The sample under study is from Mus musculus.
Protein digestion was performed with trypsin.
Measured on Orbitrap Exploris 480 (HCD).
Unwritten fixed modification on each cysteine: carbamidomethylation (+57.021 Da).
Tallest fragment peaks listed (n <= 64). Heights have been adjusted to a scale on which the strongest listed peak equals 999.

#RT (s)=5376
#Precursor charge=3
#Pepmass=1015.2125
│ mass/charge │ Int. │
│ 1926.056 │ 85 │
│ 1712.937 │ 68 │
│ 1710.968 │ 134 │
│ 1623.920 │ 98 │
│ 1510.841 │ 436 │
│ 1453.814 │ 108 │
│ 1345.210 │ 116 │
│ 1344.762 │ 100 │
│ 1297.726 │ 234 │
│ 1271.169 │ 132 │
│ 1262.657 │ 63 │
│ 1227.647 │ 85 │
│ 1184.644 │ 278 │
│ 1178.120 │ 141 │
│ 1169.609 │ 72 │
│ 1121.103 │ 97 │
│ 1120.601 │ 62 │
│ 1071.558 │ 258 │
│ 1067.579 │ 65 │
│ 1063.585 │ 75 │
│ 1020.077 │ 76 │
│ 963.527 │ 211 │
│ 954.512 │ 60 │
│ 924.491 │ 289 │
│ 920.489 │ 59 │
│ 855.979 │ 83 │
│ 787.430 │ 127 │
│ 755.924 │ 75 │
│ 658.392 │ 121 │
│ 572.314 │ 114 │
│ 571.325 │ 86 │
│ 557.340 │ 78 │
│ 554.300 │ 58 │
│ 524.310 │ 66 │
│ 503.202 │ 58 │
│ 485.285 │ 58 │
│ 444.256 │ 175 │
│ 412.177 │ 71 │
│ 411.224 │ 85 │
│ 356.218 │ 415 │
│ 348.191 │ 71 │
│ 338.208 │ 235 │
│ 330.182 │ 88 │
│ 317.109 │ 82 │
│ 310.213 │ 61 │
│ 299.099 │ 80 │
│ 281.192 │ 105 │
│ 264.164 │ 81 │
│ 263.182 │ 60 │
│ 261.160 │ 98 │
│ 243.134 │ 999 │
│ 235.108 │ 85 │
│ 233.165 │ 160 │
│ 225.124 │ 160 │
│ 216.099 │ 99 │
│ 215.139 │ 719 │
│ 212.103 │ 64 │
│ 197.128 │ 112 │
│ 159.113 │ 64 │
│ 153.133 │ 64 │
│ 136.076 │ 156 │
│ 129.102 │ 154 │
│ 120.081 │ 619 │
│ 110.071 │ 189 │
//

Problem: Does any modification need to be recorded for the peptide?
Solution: Yes, it has a heavy SILAC label on K27.

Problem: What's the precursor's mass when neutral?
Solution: Multiplying (m/z − 1.00728) by 3 gives a neutral mass of 3042.616 Da.

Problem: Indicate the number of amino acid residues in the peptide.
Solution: The peptide has 27 residues.

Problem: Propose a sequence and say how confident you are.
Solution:
1. ELLFSVDNSISQSIGGVILFHETLYQK[+6.0201], 99%

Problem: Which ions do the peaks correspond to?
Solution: immonium H 110.071, immonium F 120.081, immonium Y 136.076, y1 153.133, a2 215.139, int SQ 216.099, b2-H2O 225.124, int LF-CO 233.165, int FS 235.108, b2 243.134, int LF 261.160, y2-H2O 263.182, y2-NH3 264.164, y2 281.192, int DNS-H2O 299.099, int DNS 317.109, int LFS-H2O 330.182, b3-H2O 338.208, int LFS 348.191, b3 356.218, y3 444.256, y4 557.340, b5-H2O 572.314, y5 658.392, y13 2+ 755.924, y6 787.430, y15 2+ 855.979, y7 924.491, y17-H2O 2+ 954.512, y17 2+ 963.527, y18 2+ 1020.077, y19 2+ 1063.585, y8 1071.558, y20 2+ 1120.601, y20 2+ 13C 1121.103, y21-NH3 2+ 1169.609, y21 2+ 1178.120, y9 1184.644, y22 2+ 1227.647, y23-NH3 2+ 1262.657, y23 2+ 1271.169, y10 1297.726, y12 1453.814, y13 1510.841, y14 1623.920, y15 1710.968, y17 1926.056

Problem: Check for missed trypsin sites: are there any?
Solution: None present.

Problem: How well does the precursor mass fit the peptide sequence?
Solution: From the calculated m/z, 1015.2076, an error of +4.8 ppm follows.